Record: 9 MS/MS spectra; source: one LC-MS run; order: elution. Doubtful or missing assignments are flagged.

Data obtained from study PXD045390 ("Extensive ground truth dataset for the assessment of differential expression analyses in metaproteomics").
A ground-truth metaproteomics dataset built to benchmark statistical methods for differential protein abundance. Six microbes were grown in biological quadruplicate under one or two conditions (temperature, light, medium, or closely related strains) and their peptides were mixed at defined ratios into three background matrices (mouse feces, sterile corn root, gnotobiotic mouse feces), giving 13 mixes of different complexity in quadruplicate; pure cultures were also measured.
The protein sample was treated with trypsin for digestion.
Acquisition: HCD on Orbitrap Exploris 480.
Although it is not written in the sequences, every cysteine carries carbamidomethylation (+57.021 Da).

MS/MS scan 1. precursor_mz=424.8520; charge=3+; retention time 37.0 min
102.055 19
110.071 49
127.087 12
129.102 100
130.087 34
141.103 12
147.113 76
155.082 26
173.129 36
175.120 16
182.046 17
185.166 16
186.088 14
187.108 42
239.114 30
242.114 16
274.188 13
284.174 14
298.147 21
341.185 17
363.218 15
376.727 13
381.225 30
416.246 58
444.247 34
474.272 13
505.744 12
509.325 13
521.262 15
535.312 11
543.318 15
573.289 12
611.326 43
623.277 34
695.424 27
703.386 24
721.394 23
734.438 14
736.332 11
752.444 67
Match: unknown
Neutral mass: 1271.534 Da

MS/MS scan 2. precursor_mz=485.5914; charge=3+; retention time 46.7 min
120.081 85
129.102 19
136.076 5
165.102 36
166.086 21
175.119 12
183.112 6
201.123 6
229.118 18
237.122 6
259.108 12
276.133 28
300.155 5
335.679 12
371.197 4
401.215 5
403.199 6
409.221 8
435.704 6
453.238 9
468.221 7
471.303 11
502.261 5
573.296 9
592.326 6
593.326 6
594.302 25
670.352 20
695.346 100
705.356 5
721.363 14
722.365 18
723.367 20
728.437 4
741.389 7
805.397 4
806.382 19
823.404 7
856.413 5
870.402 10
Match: no reliable match
Neutral mass: 1453.752 Da

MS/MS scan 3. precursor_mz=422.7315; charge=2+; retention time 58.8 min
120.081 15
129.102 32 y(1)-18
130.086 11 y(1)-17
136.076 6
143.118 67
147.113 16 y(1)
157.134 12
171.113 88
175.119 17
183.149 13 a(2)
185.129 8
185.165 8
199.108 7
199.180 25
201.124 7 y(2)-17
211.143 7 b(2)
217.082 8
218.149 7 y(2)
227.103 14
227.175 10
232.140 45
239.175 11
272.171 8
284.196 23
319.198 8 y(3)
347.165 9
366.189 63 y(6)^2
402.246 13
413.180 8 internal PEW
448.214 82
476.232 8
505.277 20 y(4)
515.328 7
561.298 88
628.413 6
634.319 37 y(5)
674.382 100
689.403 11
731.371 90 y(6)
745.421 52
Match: LPEWTAK
Confidence in the match: 95%
Could also be: nothing close
Mods: none | Neutral mass: 843.448 Da

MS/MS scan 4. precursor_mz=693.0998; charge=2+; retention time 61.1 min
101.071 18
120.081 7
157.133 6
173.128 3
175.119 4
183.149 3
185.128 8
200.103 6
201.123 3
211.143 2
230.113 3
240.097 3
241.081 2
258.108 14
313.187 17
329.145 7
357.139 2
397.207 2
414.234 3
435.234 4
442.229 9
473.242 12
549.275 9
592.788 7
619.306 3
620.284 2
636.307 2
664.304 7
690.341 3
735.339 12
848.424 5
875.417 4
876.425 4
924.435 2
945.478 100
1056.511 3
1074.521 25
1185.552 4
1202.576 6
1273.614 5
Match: no peptide assigned
Neutral mass: 1384.185 Da
Several fragments fit a peptide of similar m/z: IAQEPIADNPYR (2+), giving y(1) = 175.119, b(2) = 185.128, b(3) = 313.187, y(3) = 435.234, b(4) = 442.229, y(4) = 549.275, y(5) = 664.304, y(6) = 735.339, y(7) = 848.424, y(8) = 945.478, y(9) = 1074.521, y(10) = 1202.576, y(11) = 1273.614

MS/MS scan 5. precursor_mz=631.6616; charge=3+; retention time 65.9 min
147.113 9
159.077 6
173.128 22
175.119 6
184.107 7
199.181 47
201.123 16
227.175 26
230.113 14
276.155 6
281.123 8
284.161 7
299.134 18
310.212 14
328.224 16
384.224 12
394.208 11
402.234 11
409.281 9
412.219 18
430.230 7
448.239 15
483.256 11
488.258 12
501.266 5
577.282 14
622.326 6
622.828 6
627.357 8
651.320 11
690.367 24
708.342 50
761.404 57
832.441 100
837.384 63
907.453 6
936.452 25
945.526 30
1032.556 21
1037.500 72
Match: unknown
Neutral mass: 1891.963 Da
Several fragments fit a peptide of similar m/z: AGTSLAALETAEK (2+), giving y(1) = 147.113, b(3) = 230.113, y(2) = 276.155, b(5) = 430.230, y(4) = 448.239, b(6) = 501.266, y(5) = 577.282, y(6) = 690.367, y(7) = 761.404, y(8) = 832.441, y(9) = 945.526, y(10) = 1032.556

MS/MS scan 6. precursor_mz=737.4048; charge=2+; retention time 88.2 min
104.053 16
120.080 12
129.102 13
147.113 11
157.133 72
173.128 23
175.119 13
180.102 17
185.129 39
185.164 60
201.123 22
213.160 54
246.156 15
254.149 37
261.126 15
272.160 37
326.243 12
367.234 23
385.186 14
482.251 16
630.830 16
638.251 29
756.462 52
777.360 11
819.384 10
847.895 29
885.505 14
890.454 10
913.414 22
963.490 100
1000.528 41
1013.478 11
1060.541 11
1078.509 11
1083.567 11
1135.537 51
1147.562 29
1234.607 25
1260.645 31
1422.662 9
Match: unidentified
Neutral mass: 1472.795 Da
Several fragments fit a peptide of similar m/z: AISLMGGGTGMVGDPSFKEEAR (3+), giving y(1) = 175.119, b(2) = 185.129, y(2) = 246.156, b(3) = 272.160, y(8) = 963.490, y(9) = 1078.509, y(10) = 1135.537, y(11) = 1234.607, y(13) = 1422.662

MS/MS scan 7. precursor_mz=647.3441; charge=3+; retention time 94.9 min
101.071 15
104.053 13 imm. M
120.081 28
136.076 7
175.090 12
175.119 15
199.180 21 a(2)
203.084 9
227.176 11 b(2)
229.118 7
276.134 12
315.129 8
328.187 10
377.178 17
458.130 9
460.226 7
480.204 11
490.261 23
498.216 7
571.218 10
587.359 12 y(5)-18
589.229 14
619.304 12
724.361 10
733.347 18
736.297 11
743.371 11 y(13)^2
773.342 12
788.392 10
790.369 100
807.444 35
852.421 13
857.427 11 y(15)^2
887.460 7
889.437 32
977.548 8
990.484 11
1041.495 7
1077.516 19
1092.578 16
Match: LLIDPNRGEDDPTLIMK
Confidence in the match: 40%
Could also be: nothing close
Neutral mass: 1939.010 Da
Probably mixed in: EADCIFQSTVGNELSDR (3+), giving y(1) = 175.119, y(3) = 377.178, y(4) = 490.261, b(5) = 589.229, y(5) = 619.304, y(6) = 733.347, b(6) = 736.297, y(7) = 790.369, y(8) = 889.437, y(9) = 990.484, y(10) = 1077.516

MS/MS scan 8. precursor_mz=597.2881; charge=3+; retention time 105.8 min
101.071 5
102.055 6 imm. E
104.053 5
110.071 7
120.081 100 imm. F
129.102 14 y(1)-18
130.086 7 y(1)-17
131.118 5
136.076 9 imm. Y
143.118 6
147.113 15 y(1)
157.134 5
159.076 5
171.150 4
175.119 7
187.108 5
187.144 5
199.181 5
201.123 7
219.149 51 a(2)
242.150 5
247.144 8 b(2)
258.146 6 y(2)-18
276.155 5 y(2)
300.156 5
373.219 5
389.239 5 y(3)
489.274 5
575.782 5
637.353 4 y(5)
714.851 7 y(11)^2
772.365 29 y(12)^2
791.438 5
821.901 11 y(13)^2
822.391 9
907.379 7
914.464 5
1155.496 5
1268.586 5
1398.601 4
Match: FVDYERDLDTFLEK
Confidence in the match: 90%
Could also be: nothing close
Mods: none | Neutral mass: 1788.842 Da

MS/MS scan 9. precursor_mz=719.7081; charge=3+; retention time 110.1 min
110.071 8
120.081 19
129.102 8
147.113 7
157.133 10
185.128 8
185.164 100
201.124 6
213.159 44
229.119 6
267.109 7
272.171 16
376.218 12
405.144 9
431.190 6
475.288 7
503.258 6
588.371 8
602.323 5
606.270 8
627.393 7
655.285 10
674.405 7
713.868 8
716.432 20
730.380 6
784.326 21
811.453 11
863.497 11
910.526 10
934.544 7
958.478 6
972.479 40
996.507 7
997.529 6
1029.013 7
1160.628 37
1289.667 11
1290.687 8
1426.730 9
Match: unassigned
Neutral mass: 2156.102 Da
Several fragments fit a peptide of similar m/z: VLSDMAIHEPEAFGALVSAAK (3+), giving y(1) = 147.113, b(2) = 213.159, y(4) = 376.218, y(5) = 475.288, y(6) = 588.371, y(8) = 716.432, b(7) = 730.380, y(9) = 863.497, y(12) = 1160.628, y(13) = 1289.667, y(14) = 1426.730